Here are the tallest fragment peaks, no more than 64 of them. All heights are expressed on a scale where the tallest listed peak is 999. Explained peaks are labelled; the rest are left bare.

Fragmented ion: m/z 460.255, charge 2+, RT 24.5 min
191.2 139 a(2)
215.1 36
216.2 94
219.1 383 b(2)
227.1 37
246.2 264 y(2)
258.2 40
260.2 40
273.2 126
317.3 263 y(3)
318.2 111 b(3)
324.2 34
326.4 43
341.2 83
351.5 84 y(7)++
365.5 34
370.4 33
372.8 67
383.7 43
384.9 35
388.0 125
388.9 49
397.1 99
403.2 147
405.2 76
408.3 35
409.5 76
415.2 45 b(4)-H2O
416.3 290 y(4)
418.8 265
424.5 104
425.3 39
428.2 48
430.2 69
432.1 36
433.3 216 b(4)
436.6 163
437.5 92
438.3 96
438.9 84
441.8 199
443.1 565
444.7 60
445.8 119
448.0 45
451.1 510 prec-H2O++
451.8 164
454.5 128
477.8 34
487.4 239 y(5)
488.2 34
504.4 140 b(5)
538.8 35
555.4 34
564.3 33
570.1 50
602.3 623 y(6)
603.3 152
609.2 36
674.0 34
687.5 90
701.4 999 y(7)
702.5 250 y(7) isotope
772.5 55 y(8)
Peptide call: FAVDAVAAR
Match confidence: secure
Molecular formula: C41H66N12O12
Theoretical neutral mass: 918.4923 Da
Intensity explained: 53%
Cleavages seen: 7 of 8
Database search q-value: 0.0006
Protein match: Meiosis-specific nuclear structural protein 1 (Tb06.26G9.660, Q587B8)
Protein positions: 170-178
Organism: Trypanosoma brucei
Precursor neutral mass: 918.495 Da
Stretches of unproven order: A8-R9

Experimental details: The biological source of the sample is Trypanosoma brucei. For digestion, trypsin was used. For these measurements the instrument was LTQ Orbitrap and fragmentation was done by CID. Fragments were measured at unit resolution, so match them within 0.5 m/z.